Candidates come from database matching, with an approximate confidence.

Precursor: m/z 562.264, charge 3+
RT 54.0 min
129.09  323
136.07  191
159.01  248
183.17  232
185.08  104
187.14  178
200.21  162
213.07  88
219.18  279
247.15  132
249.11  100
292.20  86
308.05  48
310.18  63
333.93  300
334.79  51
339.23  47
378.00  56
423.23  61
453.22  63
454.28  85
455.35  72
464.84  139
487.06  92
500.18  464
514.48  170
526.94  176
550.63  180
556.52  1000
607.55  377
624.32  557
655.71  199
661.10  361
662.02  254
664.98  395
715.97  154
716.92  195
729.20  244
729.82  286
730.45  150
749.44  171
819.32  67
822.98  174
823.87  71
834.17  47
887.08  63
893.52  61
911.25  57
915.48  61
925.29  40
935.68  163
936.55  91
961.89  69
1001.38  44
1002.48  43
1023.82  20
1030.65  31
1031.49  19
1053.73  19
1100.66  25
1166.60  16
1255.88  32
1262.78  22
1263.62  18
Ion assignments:
m/z 200.21: a2
m/z 310.18: y7^3
m/z 333.93: y5^2
m/z 339.23: b3-H2O
m/z 454.28: b4-H2O
m/z 464.84: y7^2
m/z 514.48: y8^2
m/z 556.52: p-H2O^3
m/z 607.55: y10^2
m/z 664.98: y11^2
m/z 729.82: y12^2
m/z 1001.38: b9-H2O
m/z 1166.60: b10
Hits:
#1 QVEDGEVFDFRGMR [near certain]
Calculated monoisotopic mass: 1683.7675 Da
Explained intensity: 32%
Bonds covered: 7 of 13
Source protein: Nck-associated protein 1 (Nckap1, P28660)
Observed mass: 1683.770 Da

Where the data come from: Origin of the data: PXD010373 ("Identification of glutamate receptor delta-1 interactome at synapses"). organism=Mus musculus. Sample conditions: strain: Swiss; material: brain synaptic membrane fraction; time: postnatal day 15; extract: immunoprecipitation, on-bead tryptic digest. The digest was prepared with trypsin. Fragmentation by HCD; spectra measured on Orbitrap Fusion Lumos. The fragment scans are low resolution (about ±0.5 m/z).